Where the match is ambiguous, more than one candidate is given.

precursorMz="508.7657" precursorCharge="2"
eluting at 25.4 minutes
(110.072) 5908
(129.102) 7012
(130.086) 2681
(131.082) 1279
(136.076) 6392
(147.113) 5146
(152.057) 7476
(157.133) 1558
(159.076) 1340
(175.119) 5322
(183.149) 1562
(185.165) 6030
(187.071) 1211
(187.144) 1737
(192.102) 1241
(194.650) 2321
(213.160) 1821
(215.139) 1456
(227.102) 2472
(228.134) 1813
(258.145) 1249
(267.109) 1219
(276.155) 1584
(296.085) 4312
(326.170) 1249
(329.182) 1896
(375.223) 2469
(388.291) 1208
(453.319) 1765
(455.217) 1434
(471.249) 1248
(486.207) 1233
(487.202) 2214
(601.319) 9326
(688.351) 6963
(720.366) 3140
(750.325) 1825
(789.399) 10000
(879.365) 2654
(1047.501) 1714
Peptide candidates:
#1 GGLTSPEVEK	99%
Mods: none | Precursor error: -1.7 ppm | Intensity explained: 43% | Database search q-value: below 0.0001 | Order not fixed by the main ion series: G1-L3, P6-E7
Assigned peaks:
ion	m/z
y1-H2O	129.10
y1-NH3	130.09
y1	147.11
b3	228.13
y2-H2O	258.15
y2	276.16
internal-PEV	326.17
b4	329.18
y3	375.22
internal-PEVE	455.22
y9-H2O++	471.25
y5	601.32
y6	688.35
y7	789.40

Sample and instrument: Enzyme: trypsin. Instrument: Q Exactive HF (fragmentation by HCD).